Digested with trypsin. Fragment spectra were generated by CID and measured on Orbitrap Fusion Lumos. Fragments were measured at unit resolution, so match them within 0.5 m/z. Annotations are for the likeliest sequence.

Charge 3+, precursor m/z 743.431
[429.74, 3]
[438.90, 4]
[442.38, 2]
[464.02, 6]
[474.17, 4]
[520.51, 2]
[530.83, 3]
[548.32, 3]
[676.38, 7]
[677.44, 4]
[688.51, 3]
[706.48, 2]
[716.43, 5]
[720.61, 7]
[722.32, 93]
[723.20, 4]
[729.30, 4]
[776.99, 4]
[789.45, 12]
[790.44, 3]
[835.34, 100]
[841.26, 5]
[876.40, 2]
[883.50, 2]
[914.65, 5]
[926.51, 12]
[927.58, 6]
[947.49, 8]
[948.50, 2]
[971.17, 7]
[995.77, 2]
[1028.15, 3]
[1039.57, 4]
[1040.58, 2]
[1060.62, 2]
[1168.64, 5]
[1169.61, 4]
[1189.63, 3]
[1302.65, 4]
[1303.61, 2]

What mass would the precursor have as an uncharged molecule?
The m/z less the proton mass (1.00728), all multiplied by 3, is 2227.271 Da.

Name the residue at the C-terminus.
Arginine [R].

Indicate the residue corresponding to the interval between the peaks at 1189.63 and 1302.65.
A difference of 113.02 is observed; it matches leucine or isoleucine (L/I), residue mass 113.08.

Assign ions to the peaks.
y4 (548.32), y5 (676.38), y6 (789.45), y7 (926.51), y8 (1039.57), y8++ (520.51), y9 (1168.64), b5 (729.30), b6 (876.40), b7 (947.49), b8 (1060.62), b8++ (530.83), b9 (1189.63), b10 (1302.65), b12++ (776.99), b14++ (914.65), b15++ (971.17), y5 isotope (677.44), y6 isotope (790.44), y7 isotope (927.58), b7 isotope (948.50), y8 isotope (1040.58), y9 isotope (1169.61), b10 isotope (1303.61)

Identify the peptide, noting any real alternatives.
1. [TMT6plex]-ILSGEM[Oxidation]AIELHLQFLIR	very strong

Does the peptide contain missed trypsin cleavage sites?
None present.

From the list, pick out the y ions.
y4, y5, y6, y7, y8 and y9.